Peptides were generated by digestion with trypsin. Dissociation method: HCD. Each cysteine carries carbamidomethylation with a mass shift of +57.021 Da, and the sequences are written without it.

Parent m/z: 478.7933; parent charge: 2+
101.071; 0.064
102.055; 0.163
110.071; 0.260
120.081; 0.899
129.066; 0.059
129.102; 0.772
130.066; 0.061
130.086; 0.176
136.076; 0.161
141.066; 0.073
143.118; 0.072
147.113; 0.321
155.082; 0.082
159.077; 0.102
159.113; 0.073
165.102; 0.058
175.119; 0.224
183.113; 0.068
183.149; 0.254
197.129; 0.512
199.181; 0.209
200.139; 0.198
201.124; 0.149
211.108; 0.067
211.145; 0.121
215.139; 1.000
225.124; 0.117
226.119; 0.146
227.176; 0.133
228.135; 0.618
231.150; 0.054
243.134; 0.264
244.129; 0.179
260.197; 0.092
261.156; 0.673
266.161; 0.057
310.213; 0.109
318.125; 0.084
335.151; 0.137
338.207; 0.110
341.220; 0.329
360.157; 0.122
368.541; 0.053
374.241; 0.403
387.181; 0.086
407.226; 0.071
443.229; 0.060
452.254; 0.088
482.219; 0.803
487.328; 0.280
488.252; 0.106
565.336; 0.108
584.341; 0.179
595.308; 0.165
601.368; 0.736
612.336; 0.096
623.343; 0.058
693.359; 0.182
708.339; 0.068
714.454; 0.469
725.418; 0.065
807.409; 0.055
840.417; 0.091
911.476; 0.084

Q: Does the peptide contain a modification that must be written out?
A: Nope.

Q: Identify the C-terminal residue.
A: K (lysine).

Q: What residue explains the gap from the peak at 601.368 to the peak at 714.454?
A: gap=113.086; residue=leucine or isoleucine (L/I); residue mass=113.084

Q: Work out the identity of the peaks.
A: 147.113 = y1 +K; 261.156 = y2 +N; 374.241 = y3 +L; 487.328 = y4 +L; 601.368 = y5 +N; 714.454 = y6 +I; 243.134 = b2 +EL; 129.102 = y1-H2O; 130.086 = y1-NH3; 244.129 = y2-NH3; 584.341 = y5-NH3; 225.124 = b2-H2O; 338.207 = b3-H2O; 452.254 = b4-H2O; 565.336 = b5-H2O; 102.055 = a1; 215.139 = a2; 341.220 = int LIN

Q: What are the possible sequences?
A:
  ELINLLNK [confident]

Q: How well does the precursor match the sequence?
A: From the calculated m/z, 478.7924, an error of +1.9 ppm follows.

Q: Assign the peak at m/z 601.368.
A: The signal at m/z 601.368 is annotated y5: the last 5 residues (NLLNK), charge 1+.

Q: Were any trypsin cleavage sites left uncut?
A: No missed sites.